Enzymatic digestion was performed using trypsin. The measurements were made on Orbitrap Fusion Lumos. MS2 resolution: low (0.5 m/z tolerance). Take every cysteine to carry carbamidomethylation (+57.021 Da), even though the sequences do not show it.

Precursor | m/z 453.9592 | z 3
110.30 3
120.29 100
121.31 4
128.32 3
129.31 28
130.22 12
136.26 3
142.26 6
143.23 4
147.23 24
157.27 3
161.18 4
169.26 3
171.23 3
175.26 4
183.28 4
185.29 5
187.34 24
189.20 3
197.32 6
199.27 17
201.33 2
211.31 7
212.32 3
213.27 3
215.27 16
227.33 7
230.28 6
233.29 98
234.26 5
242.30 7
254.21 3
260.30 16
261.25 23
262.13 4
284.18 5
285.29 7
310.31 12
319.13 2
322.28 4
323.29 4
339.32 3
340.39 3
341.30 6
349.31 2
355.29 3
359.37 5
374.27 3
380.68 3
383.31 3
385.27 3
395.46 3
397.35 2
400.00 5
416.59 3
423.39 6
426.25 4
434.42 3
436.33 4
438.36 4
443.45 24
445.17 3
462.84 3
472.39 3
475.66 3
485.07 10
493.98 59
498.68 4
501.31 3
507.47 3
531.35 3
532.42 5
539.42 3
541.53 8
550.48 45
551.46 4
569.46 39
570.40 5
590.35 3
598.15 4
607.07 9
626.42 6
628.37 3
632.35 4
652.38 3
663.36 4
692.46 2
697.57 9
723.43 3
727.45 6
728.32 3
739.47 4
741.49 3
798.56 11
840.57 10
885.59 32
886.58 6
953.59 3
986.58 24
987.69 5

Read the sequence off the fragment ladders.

The uncharged mass of the precursor at m/z 453.9592 (3+) is 1358.856 Da.

y ladder from the C-terminus, baseline water + proton = 19.018:
y1 147.23: +128.21 = K/Q
y2 260.30: +113.07 = L/I
y3 359.37: +99.07 = V
y4 472.39: +113.02 = L/I
y5 569.46: +97.07 = P
y6 697.57: +128.11 = K/Q
y7 798.56: +100.99 = T
y8 885.59: +87.03 = S
y9 986.58: +100.99 = T
Interval from the last y ion to the full peptide (MH+): 373.28 = an unread stretch

Series: b; read from: N-terminus; start: a proton (1.007):
b2 261.25: +260.24 = maybe E + M, or F + L/I, or L/I + M(+15.99), or P + Y; order not shown
b3 374.27: +113.02 = L/I
b 663.36: +289.09 = maybe C(+57.02) + E; order not shown

From these steps alone: [gap 260.24]LTST(K/Q)PLVL(K/Q). L = Leu or Ile.

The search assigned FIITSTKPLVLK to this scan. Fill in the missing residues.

FI weighs 260.152, for the gap of 260.24.
Its calculated mass is 1358.854 Da, and the precursor gives 1358.856.

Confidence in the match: 0.99
Peak labels: Imm-F at 120.29; y1 at 147.23; a2 or y6^3 at 233.29; y2 at 260.30; b2 at 261.25; y6^2 at 349.31; y3 at 359.37; b3 at 374.27; y8^2 at 443.45; y4 at 472.39; y9-H2O^2 at 485.07; y9^2 at 493.98; y10^2 at 550.48; y5 at 569.46; y5+i at 570.40; y11^2 at 607.07; b6 at 663.36; y6 at 697.57; y7 at 798.56; y8 at 885.59; y8+i at 886.58; y9 at 986.58; y9+i at 987.69